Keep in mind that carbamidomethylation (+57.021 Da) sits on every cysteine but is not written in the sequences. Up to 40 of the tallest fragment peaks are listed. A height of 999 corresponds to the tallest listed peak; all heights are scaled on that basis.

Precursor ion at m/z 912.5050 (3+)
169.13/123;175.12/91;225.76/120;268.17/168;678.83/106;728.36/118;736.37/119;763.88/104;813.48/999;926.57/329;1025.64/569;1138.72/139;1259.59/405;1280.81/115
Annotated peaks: 175.12: y1, 268.17: PVA internal, 813.48: y7, 926.57: y8, 1025.64: y9, 1138.72: y10, 1259.59: b12, 1280.81: y12
Putative IDs:
1. LVIDQGGGFEDQPVAAIVLPSLEIVR: highly likely, 90%
Mods: none
Molecular formula: C124H203N31O38
Calculated mass: 2734.4905 Da
Precursor error: +1.0 ppm
Cleavages seen: 7 of 25
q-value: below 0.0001
Organism: Solanum lycopersicum
Neutral mass: 2734.493 Da
Order not shown by the fragments: L1-Q12, P13-V14, P20-V25

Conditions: The sample originates from Solanum lycopersicum. The sample: strain: Micro-Tom; material: stamens from 10 mm floral buds. Enzyme used for proteolysis: trypsin. Instrument = Q Exactive.